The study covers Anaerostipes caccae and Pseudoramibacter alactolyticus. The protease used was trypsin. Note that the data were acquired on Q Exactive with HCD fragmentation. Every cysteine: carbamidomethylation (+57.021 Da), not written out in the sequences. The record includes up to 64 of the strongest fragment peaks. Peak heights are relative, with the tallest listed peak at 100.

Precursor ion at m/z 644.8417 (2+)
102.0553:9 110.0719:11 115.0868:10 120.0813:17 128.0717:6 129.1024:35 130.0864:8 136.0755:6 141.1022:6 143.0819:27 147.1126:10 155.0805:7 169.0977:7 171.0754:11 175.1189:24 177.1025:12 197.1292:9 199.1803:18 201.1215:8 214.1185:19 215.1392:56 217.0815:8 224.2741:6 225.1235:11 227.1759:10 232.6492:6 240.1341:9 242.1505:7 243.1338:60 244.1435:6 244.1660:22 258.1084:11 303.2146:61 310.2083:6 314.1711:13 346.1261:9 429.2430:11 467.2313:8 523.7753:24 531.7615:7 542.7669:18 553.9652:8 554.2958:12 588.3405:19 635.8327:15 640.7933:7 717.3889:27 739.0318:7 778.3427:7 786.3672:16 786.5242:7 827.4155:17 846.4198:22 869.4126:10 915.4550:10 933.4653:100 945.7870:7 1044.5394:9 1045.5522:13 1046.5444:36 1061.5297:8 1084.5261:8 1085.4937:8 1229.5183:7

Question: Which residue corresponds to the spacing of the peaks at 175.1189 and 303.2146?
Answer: It works out to 128.0957, which fits lysine (K) (residue mass 128.0950).

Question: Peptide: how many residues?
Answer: A total of 11 residues.

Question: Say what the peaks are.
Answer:
175.12,y1
303.21,y2
588.34,y5
717.39,y6
846.42,y7
933.47,y8
467.23,y8++
1046.54,y9
523.78,y9++
243.13,b2
915.46,y8-H2O
225.12,b2-H2O
102.06,a1
215.14,a2
635.83,precursor-H2O++
199.18,int LI-CO
201.12,int IS
217.08,int SE
227.18,int LI
346.13,int SEE

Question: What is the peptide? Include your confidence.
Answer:
1) ELISEEAVDKR (confidence 0.99)